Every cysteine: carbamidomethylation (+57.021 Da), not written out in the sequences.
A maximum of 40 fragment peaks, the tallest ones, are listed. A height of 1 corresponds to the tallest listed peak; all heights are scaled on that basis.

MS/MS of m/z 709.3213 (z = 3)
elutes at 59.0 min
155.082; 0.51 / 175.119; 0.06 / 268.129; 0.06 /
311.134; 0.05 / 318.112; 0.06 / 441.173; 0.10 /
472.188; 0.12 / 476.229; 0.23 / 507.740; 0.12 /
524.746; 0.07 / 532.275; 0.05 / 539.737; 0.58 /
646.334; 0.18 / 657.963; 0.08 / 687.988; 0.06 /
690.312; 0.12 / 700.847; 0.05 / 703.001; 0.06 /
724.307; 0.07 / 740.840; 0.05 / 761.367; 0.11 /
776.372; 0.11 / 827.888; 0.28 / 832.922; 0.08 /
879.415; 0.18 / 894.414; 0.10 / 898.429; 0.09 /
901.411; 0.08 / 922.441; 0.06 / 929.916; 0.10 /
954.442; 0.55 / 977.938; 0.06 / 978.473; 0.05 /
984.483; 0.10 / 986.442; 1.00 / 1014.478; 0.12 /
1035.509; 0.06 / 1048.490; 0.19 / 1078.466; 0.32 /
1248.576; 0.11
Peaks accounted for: 175.119 (y1 +R), 476.229 (y4 +P[Oxidation]GM), 646.334 (y6 +GL), 761.367 (y7 +D), 1078.466 (y10 +P[Oxidation]GM[Oxidation]), 539.737 (y10 2+), 1248.576 (y12 +GL), 827.888 (y16 2+), 901.411 (y17 2+ +M[Oxidation]), 929.916 (y18 2+ +G), 986.442 (y19 2+ +P[Oxidation]), 657.963 (y19 3+), 690.312 (y20 3+ +P), 155.082 (b2 +GP), 268.129 (b3 +P[Oxidation]), 472.188 (b5 +GM[Oxidation]), 1048.490 (b11), 524.746 (b11 2+), 507.740 (y10-CH4SO 2+), 954.442 (y19-CH4SO 2+), 687.988 (precursor-CH4SO 3+), 318.112 (int(P[Oxidation]GM[Oxidation]))
Peptide call: GPP[Oxidation]GM[Oxidation]P[Oxidation]GHVGLP[Oxidation]GM[Oxidation]DGLP[Oxidation]GMR
ID confidence: 0.35

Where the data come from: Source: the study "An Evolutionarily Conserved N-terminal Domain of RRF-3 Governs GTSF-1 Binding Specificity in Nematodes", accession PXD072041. The study's record names Caenorhabditis briggsae and Pristionchus pacificus. Sample details: material: whole animals (gravid adults); genotype: wild type; treatment: IgG control (rabbit IgG); time: adult; extract: immunoprecipitation. Digest: trypsin. Measured on Q Exactive Plus (HCD).